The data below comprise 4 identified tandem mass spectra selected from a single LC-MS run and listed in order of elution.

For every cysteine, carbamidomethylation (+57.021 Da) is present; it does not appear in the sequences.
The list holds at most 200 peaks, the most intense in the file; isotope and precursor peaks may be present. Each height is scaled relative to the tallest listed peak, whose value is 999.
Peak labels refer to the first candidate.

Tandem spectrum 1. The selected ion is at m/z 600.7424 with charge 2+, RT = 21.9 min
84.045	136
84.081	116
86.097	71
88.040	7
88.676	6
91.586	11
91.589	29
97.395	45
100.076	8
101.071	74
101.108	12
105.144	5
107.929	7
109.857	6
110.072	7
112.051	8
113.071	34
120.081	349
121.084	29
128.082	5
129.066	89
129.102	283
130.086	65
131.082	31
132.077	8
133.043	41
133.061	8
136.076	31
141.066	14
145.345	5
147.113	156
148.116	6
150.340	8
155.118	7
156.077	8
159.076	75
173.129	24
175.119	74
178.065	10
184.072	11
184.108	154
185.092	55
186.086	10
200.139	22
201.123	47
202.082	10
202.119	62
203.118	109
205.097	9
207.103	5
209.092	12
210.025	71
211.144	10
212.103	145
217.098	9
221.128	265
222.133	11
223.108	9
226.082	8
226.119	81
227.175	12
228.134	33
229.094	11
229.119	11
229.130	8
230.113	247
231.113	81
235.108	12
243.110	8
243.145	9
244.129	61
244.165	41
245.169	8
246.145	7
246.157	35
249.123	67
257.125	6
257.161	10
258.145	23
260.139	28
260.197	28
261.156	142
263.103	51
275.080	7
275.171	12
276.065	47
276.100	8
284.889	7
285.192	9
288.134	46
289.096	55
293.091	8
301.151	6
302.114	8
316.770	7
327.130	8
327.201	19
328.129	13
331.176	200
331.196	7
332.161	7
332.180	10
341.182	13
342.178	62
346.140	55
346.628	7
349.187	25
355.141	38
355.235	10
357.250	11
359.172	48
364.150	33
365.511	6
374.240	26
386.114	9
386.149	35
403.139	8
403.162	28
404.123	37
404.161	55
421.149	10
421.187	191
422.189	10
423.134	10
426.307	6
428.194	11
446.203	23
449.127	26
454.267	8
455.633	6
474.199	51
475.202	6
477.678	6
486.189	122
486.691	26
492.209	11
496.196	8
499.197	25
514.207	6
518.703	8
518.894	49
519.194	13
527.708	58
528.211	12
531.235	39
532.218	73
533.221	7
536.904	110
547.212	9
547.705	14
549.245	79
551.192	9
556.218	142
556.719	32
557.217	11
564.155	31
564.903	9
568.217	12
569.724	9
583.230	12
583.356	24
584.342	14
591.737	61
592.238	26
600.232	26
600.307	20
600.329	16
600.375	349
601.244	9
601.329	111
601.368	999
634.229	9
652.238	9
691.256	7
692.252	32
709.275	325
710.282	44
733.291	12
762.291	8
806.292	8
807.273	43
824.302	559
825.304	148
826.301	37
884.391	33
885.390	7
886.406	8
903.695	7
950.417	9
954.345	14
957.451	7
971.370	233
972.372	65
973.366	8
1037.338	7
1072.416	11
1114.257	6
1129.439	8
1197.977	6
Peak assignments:
824.302 → y6
120.081 → immonium F
709.275 → y5
129.102 → y1-H2O
221.128 → internal-TF-CO
230.113 → b3
971.370 → y7
421.187 → y3
147.113 → y1
825.304 → y6 iso1
212.103 → b3-H2O
261.156 → y2
556.218 → y9-H2O 2+
84.045 → immonium Q-NH3
486.189 → y7 2+
84.081 → immonium K-NH3
129.066 → b2
231.113 → internal-TF-H2O
549.245 → y4
159.076 → internal-GT
101.071 → a2
532.218 → y4-NH3
249.123 → internal-TF
972.372 → y7 iso1
130.086 → y1-NH3
202.119 → a3
244.129 → y2-NH3
591.737 → precursor-H2O 2+
527.708 → y8-H2O 2+
289.096 → internal-CQ
346.140 → internal-TFD-H2O
404.161 → y3-NH3
474.199 → b5-H2O
263.103 → internal-FD
359.172 → b4-H2O
276.065 → internal-DC
710.282 → y5 iso1
807.273 → y6-NH3
133.043 → immonium C(cam)
531.235 → y4-H2O
355.141 → y5 2+
404.123 → internal-DCQ
826.301 → y6 iso2
364.150 → internal-TFD
556.719 → y9-H2O 2+ iso1
692.252 → y5-NH3
564.155 → internal-DCQC
131.082 → internal-GT-CO
121.084 → immonium F iso1
449.127 → internal-CQC
486.691 → y7 2+ iso1
592.238 → precursor-H2O 2+ iso1
141.066 → internal-GT-H2O
954.345 → y7-NH3
101.108 → immonium K
235.108 → internal-FD-CO
528.211 → y8-H2O 2+ iso1
1072.416 → y8
557.217 → y9-H2O 2+ iso2
492.209 → b5
222.133 → internal-TF-CO iso1
422.189 → y3 iso1
423.134 → internal-FDC
634.229 → b6-H2O
243.145 → y2-H2O
652.238 → b6
551.192 → internal-FDCQ
762.291 → b7-H2O
806.292 → y6-H2O
403.139 → internal-QCN
1129.439 → y9
88.040 → immonium D
1037.338 → b9-NH3
346.628 → y5-NH3 2+
533.221 → y4-NH3 iso1
275.080 → internal-CN
477.678 → y7-NH3 2+
475.202 → b5-H2O iso1
148.116 → y1 iso1
Likeliest peptide: AGTFDCQCNK
Assignment confidence: 99%
Alternative assignments: none in contention
PTMs: only the fixed ones
Share of listed intensity explained: 59%
Bond coverage: 9 of 9
Organism: Porites lobata
Order not fixed by the main ion series: none

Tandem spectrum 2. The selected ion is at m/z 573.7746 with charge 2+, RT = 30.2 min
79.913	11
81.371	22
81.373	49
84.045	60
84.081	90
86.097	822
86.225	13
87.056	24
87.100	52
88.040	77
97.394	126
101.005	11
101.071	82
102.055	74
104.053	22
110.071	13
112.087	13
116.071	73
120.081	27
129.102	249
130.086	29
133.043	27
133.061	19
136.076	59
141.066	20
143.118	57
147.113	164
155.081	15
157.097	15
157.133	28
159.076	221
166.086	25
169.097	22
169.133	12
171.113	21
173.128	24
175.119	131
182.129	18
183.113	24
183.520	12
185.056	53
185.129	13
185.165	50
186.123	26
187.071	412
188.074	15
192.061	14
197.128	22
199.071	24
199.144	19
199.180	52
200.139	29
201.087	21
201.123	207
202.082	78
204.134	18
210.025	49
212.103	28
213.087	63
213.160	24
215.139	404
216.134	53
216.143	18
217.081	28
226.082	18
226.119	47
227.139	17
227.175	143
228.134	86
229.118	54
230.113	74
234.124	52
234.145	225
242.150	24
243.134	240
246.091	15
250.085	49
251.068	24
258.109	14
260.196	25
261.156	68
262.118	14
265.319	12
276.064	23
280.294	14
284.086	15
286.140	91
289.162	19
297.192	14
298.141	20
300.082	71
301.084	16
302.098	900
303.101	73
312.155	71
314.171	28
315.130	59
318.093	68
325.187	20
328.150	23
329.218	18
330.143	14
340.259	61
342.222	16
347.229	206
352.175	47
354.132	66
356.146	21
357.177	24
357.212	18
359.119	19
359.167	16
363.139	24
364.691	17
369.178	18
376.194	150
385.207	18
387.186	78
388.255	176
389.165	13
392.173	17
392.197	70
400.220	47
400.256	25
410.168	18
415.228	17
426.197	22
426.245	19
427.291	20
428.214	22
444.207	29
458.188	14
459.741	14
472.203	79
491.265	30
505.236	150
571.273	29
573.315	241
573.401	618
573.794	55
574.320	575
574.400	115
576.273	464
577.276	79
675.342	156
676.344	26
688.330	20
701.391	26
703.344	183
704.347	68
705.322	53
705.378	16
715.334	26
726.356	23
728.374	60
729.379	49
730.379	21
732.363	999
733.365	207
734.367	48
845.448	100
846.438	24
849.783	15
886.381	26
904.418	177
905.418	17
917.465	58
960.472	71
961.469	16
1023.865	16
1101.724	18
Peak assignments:
732.363 → y7
302.098 → b3
86.097 → immonium L/I
576.273 → y5
187.071 → b2
129.102 → internal-GV-CO
159.076 → a2
733.365 → y7 iso1
201.123 → internal-DI-CO
675.342 → y6
376.194 → y3
505.236 → y4
175.119 → y1
845.448 → y8
286.140 → internal-DIG
228.134 → internal-GVA
577.276 → y5 iso1
472.203 → b5
387.186 → internal-VAES
202.082 → internal-SN
88.040 → a1
102.055 → immonium E
303.101 → b3 iso1
960.472 → y9
84.045 → immonium E-H2O
143.118 → internal-IG-CO
229.118 → internal-DI
87.100 → immonium L/I iso1
734.367 → y7 iso2
571.273 → b6
444.207 → a5
217.081 → internal-ES
715.334 → y7-NH3
676.344 → y6 iso1
87.056 → immonium N
199.071 → internal-ES-H2O
357.177 → internal-ADIG
171.113 → internal-IG
201.087 → internal-AE
289.162 → y2
385.207 → internal-DIGV
961.469 → y9 iso1
359.167 → y3-NH3
188.074 → b2 iso1
157.097 → internal-GV
284.086 → b3-H2O
112.087 → immonium R-NH3
Likeliest peptide: DADIGVAESNR
Assignment confidence: 99%
Alternative assignments: none in contention
PTMs: none
Share of listed intensity explained: 49%
Bond coverage: 9 of 10
Organism: Porites lobata
Order not fixed by the main ion series: D1-A2

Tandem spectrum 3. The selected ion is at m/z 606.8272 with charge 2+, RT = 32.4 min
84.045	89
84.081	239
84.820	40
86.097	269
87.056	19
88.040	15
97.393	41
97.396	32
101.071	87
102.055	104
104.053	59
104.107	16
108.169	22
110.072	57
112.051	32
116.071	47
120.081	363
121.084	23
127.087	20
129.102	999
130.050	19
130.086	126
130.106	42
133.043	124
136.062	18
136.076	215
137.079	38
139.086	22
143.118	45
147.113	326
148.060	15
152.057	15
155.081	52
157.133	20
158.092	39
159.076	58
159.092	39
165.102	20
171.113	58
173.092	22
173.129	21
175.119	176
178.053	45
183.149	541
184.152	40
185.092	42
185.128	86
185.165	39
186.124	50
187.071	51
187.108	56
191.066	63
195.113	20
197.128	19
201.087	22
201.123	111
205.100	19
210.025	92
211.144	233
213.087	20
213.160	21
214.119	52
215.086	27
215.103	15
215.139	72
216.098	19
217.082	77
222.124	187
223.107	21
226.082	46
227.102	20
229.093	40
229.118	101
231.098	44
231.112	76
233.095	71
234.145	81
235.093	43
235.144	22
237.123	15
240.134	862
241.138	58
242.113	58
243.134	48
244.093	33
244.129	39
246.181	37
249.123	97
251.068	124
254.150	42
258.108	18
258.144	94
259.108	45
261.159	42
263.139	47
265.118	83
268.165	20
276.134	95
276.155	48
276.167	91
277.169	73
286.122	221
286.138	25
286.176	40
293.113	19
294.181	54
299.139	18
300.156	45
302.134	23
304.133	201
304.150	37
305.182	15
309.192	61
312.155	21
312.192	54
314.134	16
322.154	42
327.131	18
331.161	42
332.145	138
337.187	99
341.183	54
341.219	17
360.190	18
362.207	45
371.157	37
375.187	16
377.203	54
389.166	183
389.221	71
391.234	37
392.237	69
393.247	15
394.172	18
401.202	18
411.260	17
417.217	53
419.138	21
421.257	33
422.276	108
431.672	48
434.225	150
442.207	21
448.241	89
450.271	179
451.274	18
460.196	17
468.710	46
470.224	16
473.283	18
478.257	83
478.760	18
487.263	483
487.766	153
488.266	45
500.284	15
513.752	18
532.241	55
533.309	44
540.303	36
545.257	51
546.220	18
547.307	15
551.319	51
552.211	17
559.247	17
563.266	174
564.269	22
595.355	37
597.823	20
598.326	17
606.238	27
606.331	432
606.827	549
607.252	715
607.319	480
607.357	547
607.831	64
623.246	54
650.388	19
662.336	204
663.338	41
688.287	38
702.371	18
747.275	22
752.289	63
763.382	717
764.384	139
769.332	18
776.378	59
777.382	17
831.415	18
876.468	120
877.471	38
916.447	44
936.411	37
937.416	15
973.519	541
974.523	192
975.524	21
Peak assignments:
129.102 → y1-H2O
240.134 → b2
763.382 → y7
606.827 → precursor 2+
183.149 → internal-PI-CO
973.519 → y9
487.263 → y9 2+
147.113 → y1
86.097 → immonium L/I
84.081 → immonium K-NH3
211.144 → internal-PI
662.336 → y6
974.523 → y9 iso1
222.124 → b2-H2O
450.271 → b4
563.266 → y5
487.766 → y9 2+ iso1
434.225 → y4
764.384 → y7 iso1
130.086 → y1-NH3
876.468 → y8
201.123 → internal-TV
422.276 → a4
102.055 → immonium E
229.118 → internal-VE
337.187 → b3
258.144 → y2-H2O
84.045 → a1
101.071 → immonium Q
478.257 → y9-H2O 2+
217.082 → internal-ES
215.139 → internal-IT
309.192 → a3
241.138 → b2 iso1
159.076 → internal-SA
312.192 → internal-PIT
294.181 → internal-PIT-H2O
551.319 → b5
545.257 → y5-H2O
276.155 → y2
488.266 → y9 2+ iso2
533.309 → b5-H2O
130.106 → y1-H2O iso1
663.338 → y6 iso1
184.152 → internal-PI-CO iso1
877.471 → y8 iso1
540.303 → internal-PITVE
201.087 → internal-AE
173.092 → internal-AE-CO
564.269 → y5 iso1
173.129 → internal-TV-CO
975.524 → y9 iso2
223.107 → b2-NH3
597.823 → precursor-H2O 2+
650.388 → b6
197.128 → internal-IT-H2O
451.274 → b4 iso1
478.760 → y9-H2O 2+ iso1
411.260 → internal-PITV
598.326 → precursor-H2O 2+ iso1
Likeliest peptide: (pyro)-QKPITVESAEK
Assignment confidence: 99%
Alternative assignments: none in contention
PTMs: cyclisation to pyroglutamate on the N-terminus
Share of listed intensity explained: 52%
Bond coverage: 8 of 10
Order not fixed by the main ion series: Q1-K2, S8-A9

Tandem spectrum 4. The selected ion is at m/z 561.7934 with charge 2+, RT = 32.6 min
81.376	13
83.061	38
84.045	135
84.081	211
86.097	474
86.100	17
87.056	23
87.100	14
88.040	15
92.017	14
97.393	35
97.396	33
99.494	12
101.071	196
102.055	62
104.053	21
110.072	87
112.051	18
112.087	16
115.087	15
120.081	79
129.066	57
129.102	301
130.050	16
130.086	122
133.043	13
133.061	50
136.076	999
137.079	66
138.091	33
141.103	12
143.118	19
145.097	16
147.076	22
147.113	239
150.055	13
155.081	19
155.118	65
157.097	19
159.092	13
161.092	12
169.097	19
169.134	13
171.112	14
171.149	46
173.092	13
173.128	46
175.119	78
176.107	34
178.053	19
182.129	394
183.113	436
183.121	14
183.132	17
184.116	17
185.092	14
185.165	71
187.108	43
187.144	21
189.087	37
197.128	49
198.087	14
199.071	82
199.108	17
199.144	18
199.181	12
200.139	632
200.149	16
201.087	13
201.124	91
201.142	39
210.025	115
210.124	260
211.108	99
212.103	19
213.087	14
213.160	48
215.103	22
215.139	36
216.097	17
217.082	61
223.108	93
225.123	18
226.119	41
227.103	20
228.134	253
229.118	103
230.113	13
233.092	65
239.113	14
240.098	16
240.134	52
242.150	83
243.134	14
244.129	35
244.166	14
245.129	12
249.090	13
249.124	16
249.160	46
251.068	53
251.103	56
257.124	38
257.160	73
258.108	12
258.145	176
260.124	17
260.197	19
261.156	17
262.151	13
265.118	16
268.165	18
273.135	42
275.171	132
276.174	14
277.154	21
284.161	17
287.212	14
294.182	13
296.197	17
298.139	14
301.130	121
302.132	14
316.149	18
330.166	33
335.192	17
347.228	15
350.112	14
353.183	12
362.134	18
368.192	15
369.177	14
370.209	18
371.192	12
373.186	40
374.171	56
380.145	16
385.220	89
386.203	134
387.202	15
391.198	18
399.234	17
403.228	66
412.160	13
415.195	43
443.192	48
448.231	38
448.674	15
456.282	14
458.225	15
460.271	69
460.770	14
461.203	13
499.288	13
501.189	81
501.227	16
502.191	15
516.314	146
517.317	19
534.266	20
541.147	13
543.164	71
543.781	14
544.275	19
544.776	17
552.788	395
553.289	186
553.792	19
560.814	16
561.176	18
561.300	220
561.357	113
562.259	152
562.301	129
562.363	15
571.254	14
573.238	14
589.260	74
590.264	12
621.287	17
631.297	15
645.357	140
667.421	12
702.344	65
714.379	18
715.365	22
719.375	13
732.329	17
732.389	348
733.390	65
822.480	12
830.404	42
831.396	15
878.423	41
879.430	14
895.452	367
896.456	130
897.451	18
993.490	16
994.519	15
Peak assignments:
136.076 → immonium Y
200.139 → a2
86.097 → immonium L/I
552.788 → precursor-H2O 2+
895.452 → y7
732.389 → y6
129.102 → y1-H2O
210.124 → b2-H2O
228.134 → b2
147.113 → y1
84.081 → immonium K-NH3
101.071 → a1
553.289 → precursor-H2O 2+ iso1
258.145 → y2-NH3
516.314 → y4
645.357 → y5
84.045 → immonium E-H2O
386.203 → y3-NH3
275.171 → y2
896.456 → y7 iso1
130.086 → y1-NH3
211.108 → b2-NH3
223.108 → internal-YS-CO
385.220 → y3-H2O
242.150 → internal-LQ
199.071 → internal-SE-H2O
589.260 → b5-H2O
257.160 → y2-H2O
403.228 → y3
137.079 → immonium Y iso1
233.092 → internal-YS-H2O
702.344 → b6-H2O
733.390 → y6 iso1
102.055 → immonium E
217.082 → internal-SE
251.103 → internal-YS
374.171 → b3-NH3
830.404 → b7-H2O
878.423 → y7-NH3
373.186 → b3-H2O
257.124 → internal-QQ
448.231 → y7 2+
189.087 → internal-SE-CO
215.139 → internal-EL-CO
330.166 → internal-SEL
715.365 → y6-NH3
517.317 → y4 iso1
553.792 → precursor-H2O 2+ iso2
362.134 → internal-YSE-H2O
225.123 → internal-EL-H2O
391.198 → b3
714.379 → y6-H2O
370.209 → internal-LQQ
380.145 → internal-YSE
458.225 → internal-SELQ
831.396 → b7-NH3
994.519 → y8
276.174 → y2 iso1
87.100 → immonium L/I iso1
879.430 → y7-NH3 iso1
243.134 → internal-EL
461.203 → b4-NH3
499.288 → y4-NH3
353.183 → internal-ELQ-H2O
590.264 → b5-H2O iso1
371.192 → internal-ELQ
Likeliest peptide: QVYSELQQK
Assignment confidence: 99%
Alternative assignments: none in contention
PTMs: none
Share of listed intensity explained: 61%
Bond coverage: 8 of 8
Organism: Porites lobata
Order not fixed by the main ion series: none

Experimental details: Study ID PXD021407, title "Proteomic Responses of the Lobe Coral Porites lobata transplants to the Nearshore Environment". The biological material was derived from Porites lobata. Conditions of this sample: material: coral fragment; extract: host S9 post-mitochondrial protein fraction, tryptic digest. Digested with trypsin. Instrument and fragmentation method: Q Exactive, HCD.